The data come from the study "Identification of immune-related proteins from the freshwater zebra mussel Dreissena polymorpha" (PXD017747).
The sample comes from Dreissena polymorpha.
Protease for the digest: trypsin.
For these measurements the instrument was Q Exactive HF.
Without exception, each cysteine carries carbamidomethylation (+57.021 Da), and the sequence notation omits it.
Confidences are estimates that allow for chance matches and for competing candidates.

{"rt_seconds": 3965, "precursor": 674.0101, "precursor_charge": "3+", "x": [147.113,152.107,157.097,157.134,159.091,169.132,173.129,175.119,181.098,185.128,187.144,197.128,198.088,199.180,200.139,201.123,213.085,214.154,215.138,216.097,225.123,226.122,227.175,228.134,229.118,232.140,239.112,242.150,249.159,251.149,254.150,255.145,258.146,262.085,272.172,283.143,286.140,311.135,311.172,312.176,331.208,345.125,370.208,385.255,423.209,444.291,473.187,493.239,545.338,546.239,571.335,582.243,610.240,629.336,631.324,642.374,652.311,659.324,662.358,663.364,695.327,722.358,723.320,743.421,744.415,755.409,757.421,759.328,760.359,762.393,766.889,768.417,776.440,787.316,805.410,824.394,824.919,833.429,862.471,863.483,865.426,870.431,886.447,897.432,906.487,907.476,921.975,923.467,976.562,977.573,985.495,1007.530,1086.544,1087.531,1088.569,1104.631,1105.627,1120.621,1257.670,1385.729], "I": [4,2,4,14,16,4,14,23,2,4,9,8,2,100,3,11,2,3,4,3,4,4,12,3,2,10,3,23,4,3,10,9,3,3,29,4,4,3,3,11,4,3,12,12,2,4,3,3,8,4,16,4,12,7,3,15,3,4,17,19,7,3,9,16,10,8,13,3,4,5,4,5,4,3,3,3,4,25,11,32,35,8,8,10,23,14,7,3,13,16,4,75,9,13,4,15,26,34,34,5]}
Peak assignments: y1+ 175.119; y2+ 272.172; y3+ 385.255; y4+ 571.335; y5+ 642.374; y6+ 743.421; y7+ 906.487; y8+ 1007.530; y9+ 1120.621; y10+ 1257.670; y10++ 629.336; y11+ 1385.729; y12++ 766.889; y15++ 897.432; b2+ 227.175; b16++ 923.467; y2-NH3+ 255.145; y15-CH4SO++ 865.426; a2+ 199.180; internal-IT-CO 187.144; internal-IT-H2O 197.128; internal-IT 215.138; internal-IGG 228.134; internal-HI 251.149; internal-GGM(+15.99) 262.085; imm W 159.091
Best hit: IIGGM(+15.99)M(+15.99)QHITYTAWLPR
Posterior probability: 99%
Modifications: oxidation on M5 and oxidation on M6
Molecular formula: C91H142N24O24S2
Calculated monoisotopic mass: 2019.0070 Da
Mass error: +0.7 ppm
Explained intensity: 48%
Backbone bonds with an ion: 13 of 16
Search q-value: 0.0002
Precursor neutral mass: 2019.008 Da